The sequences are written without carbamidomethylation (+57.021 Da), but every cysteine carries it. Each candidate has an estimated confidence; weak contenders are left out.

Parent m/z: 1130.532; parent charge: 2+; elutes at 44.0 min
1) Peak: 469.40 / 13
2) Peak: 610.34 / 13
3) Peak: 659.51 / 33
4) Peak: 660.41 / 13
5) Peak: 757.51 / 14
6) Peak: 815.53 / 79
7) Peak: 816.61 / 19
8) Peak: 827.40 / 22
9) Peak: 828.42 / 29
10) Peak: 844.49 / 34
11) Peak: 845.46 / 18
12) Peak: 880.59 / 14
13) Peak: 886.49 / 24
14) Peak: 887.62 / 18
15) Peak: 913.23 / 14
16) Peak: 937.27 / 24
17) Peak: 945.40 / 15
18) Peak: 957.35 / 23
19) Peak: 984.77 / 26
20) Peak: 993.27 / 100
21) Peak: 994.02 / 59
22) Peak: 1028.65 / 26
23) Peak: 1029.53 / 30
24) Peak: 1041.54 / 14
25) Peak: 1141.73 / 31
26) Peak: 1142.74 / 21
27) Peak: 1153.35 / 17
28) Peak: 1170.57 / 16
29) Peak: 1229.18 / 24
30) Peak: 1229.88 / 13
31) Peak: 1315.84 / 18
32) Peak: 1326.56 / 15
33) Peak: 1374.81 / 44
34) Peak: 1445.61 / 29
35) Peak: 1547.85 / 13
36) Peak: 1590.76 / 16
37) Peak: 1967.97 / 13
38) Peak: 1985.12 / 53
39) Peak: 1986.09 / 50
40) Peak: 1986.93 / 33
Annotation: y9 at 945.40 | y14 at 1374.81 | y15 +A at 1445.61 | b6 at 659.51 | b8 +GV at 815.53 | b9 +A at 886.49 | b10 +A at 957.35 | b11 +A at 1028.65 | b12 +I at 1141.73 | b14 +SS at 1315.84 | b21 at 1985.12 | b21^2 at 993.27 | b22^2 +P at 1041.54 | b21-NH3 at 1967.97 | b6 isotope at 660.41 | b8 isotope at 816.61 | b9 isotope at 887.62 | b12 isotope at 1142.74 | b21 isotope at 1986.09
Peptide call: KAECAVGVAAAISSCGGPANIPC
Confidence in the match: very likely
Modifications: only the fixed ones
Elemental formula: C92H154N28O32S3
Organism: Acanthamoeba castellanii
Neutral mass: 2259.049 Da
Termini: one end was not made by the enzyme
Order not shown by the fragments: K1-V6, G7-V8, C15-I21

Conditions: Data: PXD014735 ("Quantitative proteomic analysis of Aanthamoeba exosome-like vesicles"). Sampled organism(s): Acanthamoeba castellanii. Sample conditions: strain: ATCC 30010; material: extracellular vesicles from culture supernatant; medium: PYG medium (proteose peptone yeast extract glucose); extract: exosome-like vesicle protein, trypsin digest, desalted. Protein digestion was performed with trypsin. For these measurements the instrument was LTQ Orbitrap and fragmentation was done by CID. The fragment scans are low resolution (about ±0.5 m/z).